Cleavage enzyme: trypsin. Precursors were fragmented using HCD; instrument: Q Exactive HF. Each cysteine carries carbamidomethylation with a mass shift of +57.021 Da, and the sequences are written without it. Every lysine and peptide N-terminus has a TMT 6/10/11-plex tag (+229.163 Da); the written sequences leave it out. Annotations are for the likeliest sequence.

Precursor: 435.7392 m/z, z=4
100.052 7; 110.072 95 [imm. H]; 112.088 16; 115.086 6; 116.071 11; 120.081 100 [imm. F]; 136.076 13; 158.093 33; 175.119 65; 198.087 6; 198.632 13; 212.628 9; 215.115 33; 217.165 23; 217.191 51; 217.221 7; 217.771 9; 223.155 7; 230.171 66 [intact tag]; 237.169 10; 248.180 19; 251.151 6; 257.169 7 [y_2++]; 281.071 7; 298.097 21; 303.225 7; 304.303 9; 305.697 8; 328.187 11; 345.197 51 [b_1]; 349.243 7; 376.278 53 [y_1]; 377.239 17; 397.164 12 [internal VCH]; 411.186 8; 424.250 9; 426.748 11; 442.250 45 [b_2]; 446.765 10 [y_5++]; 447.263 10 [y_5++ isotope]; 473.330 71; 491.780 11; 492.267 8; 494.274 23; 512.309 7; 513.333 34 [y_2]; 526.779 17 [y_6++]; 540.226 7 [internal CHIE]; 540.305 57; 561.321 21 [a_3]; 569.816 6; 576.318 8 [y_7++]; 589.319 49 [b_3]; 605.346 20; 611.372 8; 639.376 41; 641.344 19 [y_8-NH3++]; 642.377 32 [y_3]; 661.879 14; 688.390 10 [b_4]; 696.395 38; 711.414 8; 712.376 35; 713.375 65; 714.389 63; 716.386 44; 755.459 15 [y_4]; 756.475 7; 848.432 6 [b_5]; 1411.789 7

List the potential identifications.
  DPFVCHIEHK - secure

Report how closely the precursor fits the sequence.
Calc. m/z 435.7380, error +2.7 ppm.

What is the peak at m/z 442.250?
The ion b_2 gives the peak at m/z 442.250; it corresponds to the first 2 residues (DP), charge 1+.